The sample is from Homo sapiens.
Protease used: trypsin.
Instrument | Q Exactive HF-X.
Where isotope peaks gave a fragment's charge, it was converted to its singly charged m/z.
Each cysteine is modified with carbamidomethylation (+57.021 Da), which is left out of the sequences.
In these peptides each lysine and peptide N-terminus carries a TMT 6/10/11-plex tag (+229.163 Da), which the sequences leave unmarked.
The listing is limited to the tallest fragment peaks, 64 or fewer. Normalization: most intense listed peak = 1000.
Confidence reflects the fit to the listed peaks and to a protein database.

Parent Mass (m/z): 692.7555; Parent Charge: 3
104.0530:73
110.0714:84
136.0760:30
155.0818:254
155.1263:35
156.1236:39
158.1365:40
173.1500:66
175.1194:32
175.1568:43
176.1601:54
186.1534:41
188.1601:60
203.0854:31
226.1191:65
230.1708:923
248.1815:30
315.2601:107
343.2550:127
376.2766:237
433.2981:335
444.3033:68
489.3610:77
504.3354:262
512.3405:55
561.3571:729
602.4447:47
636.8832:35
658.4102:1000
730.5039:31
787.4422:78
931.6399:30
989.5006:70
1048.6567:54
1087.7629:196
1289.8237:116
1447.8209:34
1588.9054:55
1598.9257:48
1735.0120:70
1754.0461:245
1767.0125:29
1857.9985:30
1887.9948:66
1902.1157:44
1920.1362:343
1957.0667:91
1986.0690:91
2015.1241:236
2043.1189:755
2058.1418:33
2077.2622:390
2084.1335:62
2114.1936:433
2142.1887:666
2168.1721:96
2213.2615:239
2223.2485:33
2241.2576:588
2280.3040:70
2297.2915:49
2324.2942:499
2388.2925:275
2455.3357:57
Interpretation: ITVEDSDKQLLK (fairly confident)
Mods: only the fixed ones
Chemical formula: C84[13C]12H165N18[15N]3O28
Monoisotopic mass: 2075.2447 Da
Matched intensity: 19%
Bonds covered: 8 of 11
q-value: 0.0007
Protein match: Mitochondrial disaggregase (CLPB, Q9H078)
Measured neutral mass: 2075.245 Da
Stretches of unproven order: V3-D5, S6-D7
Peak identities: 376.28 y(1) +K, 489.36 y(2) +L, 602.44 y(3) +L, 730.50 y(4) +Q, 1087.76 y(5) +K, 1289.82 y(7) +SD, 343.26 b(1) +I, 444.30 b(2) +T, 787.44 b(5) +VED, 989.50 b(7) +SD, 315.26 a(1), 230.17 tag ion